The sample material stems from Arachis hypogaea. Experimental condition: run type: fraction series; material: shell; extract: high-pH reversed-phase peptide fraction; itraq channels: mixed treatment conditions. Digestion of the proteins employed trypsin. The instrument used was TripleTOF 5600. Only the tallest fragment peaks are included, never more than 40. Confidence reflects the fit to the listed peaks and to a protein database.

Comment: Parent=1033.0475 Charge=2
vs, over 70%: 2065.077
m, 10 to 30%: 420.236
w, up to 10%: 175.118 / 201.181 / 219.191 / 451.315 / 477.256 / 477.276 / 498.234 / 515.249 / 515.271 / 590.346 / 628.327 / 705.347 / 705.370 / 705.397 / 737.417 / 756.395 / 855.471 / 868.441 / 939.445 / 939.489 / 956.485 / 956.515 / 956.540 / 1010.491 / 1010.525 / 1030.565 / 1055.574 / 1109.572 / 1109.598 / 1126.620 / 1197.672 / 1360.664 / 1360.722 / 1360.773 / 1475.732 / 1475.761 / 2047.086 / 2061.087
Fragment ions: 175.118 y1 | 515.249 y5 | 756.395 y7 | 855.471 y8 | 956.515 y9 | 1055.574 y10 | 1126.620 y11 | 1197.672 y12 | 1360.722 y13 | 1475.761 y14 | 420.236 b1 | 477.256 b2 | 590.346 b3 | 705.370 b4 | 868.441 b5 | 939.489 b6 | 1010.525 b7 | 1109.572 b8 | 498.234 y5-NH3 | 1109.598 y11-NH3 | 2065.077 p
Candidates:
1. (+304.21)-DGIDYAAVTVQLPGGER - 0.99
Modified residues: an iTRAQ 8-plex tag on the N-terminus | Precursor mass error: +0.5 ppm | Bonds covered: 12 of 16 | Precursor neutral mass: 2064.080 Da | Order not fixed by the main ion series: Q11-L12, P13-E16